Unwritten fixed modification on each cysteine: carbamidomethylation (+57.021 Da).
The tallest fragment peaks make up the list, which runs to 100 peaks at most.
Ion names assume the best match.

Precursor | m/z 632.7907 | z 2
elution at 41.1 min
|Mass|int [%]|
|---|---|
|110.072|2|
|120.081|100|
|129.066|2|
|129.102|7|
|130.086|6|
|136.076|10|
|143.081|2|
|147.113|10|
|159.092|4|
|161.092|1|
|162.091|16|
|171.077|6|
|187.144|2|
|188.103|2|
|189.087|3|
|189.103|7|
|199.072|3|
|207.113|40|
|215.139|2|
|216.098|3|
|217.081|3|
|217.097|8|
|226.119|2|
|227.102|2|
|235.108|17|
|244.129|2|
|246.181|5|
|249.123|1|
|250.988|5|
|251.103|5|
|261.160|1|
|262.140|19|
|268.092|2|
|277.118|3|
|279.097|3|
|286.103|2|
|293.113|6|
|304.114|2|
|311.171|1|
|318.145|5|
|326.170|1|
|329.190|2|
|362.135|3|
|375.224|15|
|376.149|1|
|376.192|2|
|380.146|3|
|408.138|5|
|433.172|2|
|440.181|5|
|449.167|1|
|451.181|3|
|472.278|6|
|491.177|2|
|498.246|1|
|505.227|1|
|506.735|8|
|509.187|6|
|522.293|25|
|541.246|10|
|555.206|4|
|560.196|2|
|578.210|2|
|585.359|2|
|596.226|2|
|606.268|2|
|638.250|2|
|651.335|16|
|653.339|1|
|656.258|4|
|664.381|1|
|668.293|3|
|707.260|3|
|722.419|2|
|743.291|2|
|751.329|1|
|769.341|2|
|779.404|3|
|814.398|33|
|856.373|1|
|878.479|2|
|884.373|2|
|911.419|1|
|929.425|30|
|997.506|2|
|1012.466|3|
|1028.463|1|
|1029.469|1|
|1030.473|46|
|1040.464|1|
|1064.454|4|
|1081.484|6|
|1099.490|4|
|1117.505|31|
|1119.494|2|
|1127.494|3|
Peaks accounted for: 147.113 [y1]; 262.140 [y2]; 375.224 [y3]; 522.293 [y4]; 651.335 [y5]; 326.170 [y5(2+)]; 814.398 [y6]; 929.425 [y7]; 1030.473 [y8]; 1117.505 [y9]; 235.108 [b2]; 451.181 [b4]; 743.291 [b6]; 129.102 [y1-18]; 130.086 [y1-17]; 244.129 [y2-18]; 911.419 [y7-18]; 1012.466 [y8-18]; 506.735 [y8-18(2+)]; 1099.490 [y9-18]; 217.097 [b2-18]; 318.145 [b3-18]; 433.172 [b4-18]; 207.113 [a2]; 161.092 [ST-28 internal]; 171.077 [ST-18 internal]; 189.087 [ST internal]; 199.072 [TD-18 internal]; 217.081 [TD internal]; 249.123 [EF-28 internal]; 251.103 [DY-28 internal]; 261.160 [FL internal]; 277.118 [EF internal]; 279.097 [DY internal]; 286.103 [STD-18 internal]; 293.113 [YE internal]; 304.114 [STD internal]; 362.135 [TDY-18 internal]; 380.146 [TDY internal]; 408.138 [DYE internal]; 440.181 [YEF internal]; 505.227 [EFLD internal]; 509.187 [TDYE internal]; 555.206 [DYEF internal]; 120.081 [imm F]; 136.076 [imm Y]
Peptide: FSTDYEFLDK
Confidence in the match: 0.99
PTMs: none
Elemental formula: C59H81N11O20
Precursor mass error: +0.7 ppm
Explained intensity: 78%
Source protein: Protein-lysine methyltransferase METTL21C (METTL21C, Q5VZV1)
Order not shown by the fragments: none

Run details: Biological source: Homo sapiens. The digesting enzyme was trypsin. Note that fragmentation was by HCD.